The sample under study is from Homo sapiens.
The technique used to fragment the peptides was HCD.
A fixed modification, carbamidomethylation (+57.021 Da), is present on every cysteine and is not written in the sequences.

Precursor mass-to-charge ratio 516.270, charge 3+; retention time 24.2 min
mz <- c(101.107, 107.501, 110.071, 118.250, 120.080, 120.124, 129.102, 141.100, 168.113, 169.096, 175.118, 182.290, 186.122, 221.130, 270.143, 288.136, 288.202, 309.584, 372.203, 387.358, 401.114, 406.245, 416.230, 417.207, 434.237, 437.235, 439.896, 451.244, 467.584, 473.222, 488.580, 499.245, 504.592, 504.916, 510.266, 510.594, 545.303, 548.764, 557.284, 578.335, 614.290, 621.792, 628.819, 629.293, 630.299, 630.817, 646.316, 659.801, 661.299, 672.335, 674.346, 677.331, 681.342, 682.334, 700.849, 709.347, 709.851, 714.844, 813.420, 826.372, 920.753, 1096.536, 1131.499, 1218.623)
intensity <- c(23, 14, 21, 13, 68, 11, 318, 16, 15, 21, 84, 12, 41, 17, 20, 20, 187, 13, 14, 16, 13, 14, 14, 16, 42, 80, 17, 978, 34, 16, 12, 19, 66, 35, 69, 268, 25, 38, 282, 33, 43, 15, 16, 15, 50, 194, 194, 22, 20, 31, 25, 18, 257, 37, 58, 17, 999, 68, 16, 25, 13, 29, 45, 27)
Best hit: KGTFPDAREQEIR (prob. 99%)
Elemental formula: C66H107N21O22; Calculated mass: 1545.7900 Da; Explained intensity: 78%; Bonds covered: 9 of 12; Species: Homo sapiens; Residues the ladder does not order: P5-D6, A7-R8, Q10-E11
Peak labels: [(175.12, "y1"), (288.20, "y2"), (545.30, "y4"), (674.35, "y5"), (451.24, "y7 2+"), (557.28, "y9 2+"), (630.82, "y10 2+"), (681.34, "y11 2+"), (709.85, "y12 2+"), (186.12, "b2"), (434.24, "b4"), (646.32, "b6"), (437.24, "b8 2+"), (630.30, "b11 2+"), (813.42, "y6-NH3"), (1096.54, "y9-NH3"), (672.34, "y11-H2O 2+"), (700.85, "y12-H2O 2+"), (168.11, "b2-H2O"), (169.10, "b2-NH3"), (270.14, "b3-NH3"), (416.23, "b4-H2O"), (629.29, "b6-NH3"), (621.79, "b11-NH3 2+"), (101.11, "a1"), (406.25, "a4"), (510.27, "precursor-H2O 3+"), (510.59, "precursor-NH3 3+"), (120.08, "imm F")]